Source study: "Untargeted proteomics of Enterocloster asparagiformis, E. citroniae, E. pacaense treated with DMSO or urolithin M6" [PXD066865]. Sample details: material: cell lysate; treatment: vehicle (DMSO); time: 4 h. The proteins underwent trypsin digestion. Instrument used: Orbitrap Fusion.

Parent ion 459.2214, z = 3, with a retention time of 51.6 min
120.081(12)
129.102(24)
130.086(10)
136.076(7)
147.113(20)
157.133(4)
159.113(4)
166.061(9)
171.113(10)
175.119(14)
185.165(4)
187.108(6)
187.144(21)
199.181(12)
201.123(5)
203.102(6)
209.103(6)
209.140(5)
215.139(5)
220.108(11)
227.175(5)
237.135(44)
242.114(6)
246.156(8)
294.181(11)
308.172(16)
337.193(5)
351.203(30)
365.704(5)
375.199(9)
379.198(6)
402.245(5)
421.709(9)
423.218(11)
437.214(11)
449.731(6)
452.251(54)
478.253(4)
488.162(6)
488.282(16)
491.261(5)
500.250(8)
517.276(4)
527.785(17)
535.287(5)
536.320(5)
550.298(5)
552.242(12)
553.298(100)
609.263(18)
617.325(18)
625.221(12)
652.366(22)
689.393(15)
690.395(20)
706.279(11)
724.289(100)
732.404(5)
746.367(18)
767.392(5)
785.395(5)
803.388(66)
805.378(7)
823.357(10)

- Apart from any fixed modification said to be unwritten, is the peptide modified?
  No modifications to list.

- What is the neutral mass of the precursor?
  By the relation M = (m/z − 1.00728) × 3, M is 1374.642 Da.

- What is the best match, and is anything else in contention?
  VHAEDGDVTTGFK [very strong]

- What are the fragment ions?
  120.081,imm. F
129.102,y1-H2O
130.086,y1-NH3
147.113,y1
201.123,internal-VT
203.102,internal-TT
209.103,internal-HA
209.140,a2
237.135,b2
294.181,y2
308.172,b3
351.203,y3
375.199,y7-H2O++
437.214,b4
452.251,y4
535.287,y5-H2O
552.242,b5
553.298,y5
609.263,b6
652.366,y6
706.279,b7-H2O
724.289,b7
767.392,y7
823.357,b8
Apparently also in the isolation window: IGEEIEAR, 2+, precursor 458.74. Ions: b2 171.113, y1 175.119, y2 246.156, y4 488.282, y5 617.325, y6 746.367, y7 803.388